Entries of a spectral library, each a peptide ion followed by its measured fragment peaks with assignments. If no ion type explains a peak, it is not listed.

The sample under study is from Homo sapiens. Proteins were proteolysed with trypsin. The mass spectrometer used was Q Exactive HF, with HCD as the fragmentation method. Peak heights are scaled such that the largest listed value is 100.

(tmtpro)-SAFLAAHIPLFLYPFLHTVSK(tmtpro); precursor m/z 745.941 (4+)
110.0718; 100 (H immonium)
120.0812; 3 (F immonium)
136.0760; 5 (Y immonium)
181.1087; 4 (int. AH-CO)
183.1495; 7 (int. IP-CO)
209.1036; 2 (int. AH)
211.1445; 11 (int. IP)
217.1338; 2 (int. PF-CO)
223.1557; 5 (int. HI-CO)
233.1671; 2 (int. FL-CO)
245.1287; 3 (int. PF)
251.1506; 4 (int. HI)
261.1601; 3 (int. FL)
305.2146; 2 (whole tag)
358.2130; 18 (int. PLF)
392.2477; 2 (b1)
429.2630; 3 (y5-H2O^2+)
438.2679; 2 (y5^2+)
451.3207; 9 (y1)
463.2839; 4 (b2)
471.2979; 8 (int. IPLF)
501.7891; 16 (b7^2+)
521.2775; 2 (int. FLYP)
538.3529; 16 (y2)
558.3313; 5 (b8^2+)
558.8325; 6 (b8^2+ iso1)
610.3533; 13 (b3)
616.8719; 4 (y8^2+)
617.3727; 4 (y8^2+ iso1)
634.3615; 4 (int. PLFLY)
637.4214; 10 (y3)
723.4380; 13 (b4)
736.9317; 2 (b11^2+)
737.4349; 2 (b11^2+ iso1)
737.9399; 2 (b11^2+ iso2)
738.4706; 12 (y4)
793.4772; 2 (b12^2+)
793.9789; 3 (b12^2+ iso1)
794.4752; 22 (b5)
857.5198; 2 (y5-H2O)
865.5121; 48 (b6)
875.5264; 11 (y5)
988.6159; 2 (y6)
1002.5730; 3 (b7)
1003.5756; 3 (b7 iso1)
1115.6562; 2 (b8)
1116.6592; 3 (b8 iso1)
1232.7345; 9 (y8)
1233.7383; 10 (y8 iso1)
Confidence: 99%

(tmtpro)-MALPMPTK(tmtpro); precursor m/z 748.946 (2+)
201.1060; 3 (int. PM-CO)
229.1009; 4 (int. PM)
305.2148; 20 (whole tag)
408.2604; 14 (a1)
436.2555; 50 (b1)
451.3206; 28 (y1)
479.2978; 9 (a2)
489.2847; 5 (b2-H2O)
507.2928; 95 (b2)
552.3685; 6 (y2)
592.3823; 19 (a3)
620.3771; 75 (b3)
631.4105; 4 (y3-H2O)
649.4214; 100 (y3)
717.4317; 5 (b4)
780.4623; 10 (y4)
820.4768; 7 (a5)
848.4716; 17 (b5)
859.5048; 3 (y5-H2O)
877.5153; 63 (y5)
990.6001; 8 (y6)
1061.6361; 4 (y7)
Confidence: 99%